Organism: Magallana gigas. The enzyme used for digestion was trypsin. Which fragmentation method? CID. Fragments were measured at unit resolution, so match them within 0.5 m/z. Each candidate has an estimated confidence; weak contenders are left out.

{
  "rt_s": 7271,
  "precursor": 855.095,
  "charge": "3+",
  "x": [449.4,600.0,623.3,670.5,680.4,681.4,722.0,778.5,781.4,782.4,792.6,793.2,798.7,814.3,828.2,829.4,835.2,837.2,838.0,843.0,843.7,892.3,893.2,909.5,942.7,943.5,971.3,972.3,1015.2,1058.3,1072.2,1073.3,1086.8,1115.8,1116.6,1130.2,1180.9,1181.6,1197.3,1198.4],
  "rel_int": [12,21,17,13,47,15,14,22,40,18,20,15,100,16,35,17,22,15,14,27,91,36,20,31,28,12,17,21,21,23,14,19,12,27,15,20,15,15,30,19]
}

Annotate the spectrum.
449.4 y5; 623.3 y6 +C[Propionamide]; 680.4 y7 +G; 781.4 y8 +T; 909.5 y9 +Q; 600.0 b10(2+); 778.5 b13(2+) +IDE; 828.2 b14(2+) +V; 892.3 b15(2+) +Q; 942.7 b16(2+) +T; 971.3 b17(2+) +G; 1058.3 b18(2+) +C[Propionamide]; 1086.8 b19(2+) +G; 1130.2 b20(2+) +S; 1180.9 b21(2+) +T; 1181.6 b10-NH3; 681.4 y7+i; 782.4 y8+i

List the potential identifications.
1. IC[Carbamidomethyl]KENEVVLLIDEVQTGC[Propionamide]GSTGK (85%)

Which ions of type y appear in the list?
y5, y6, y7, y8 and y9.

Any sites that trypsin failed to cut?
It contains 1, located after K3.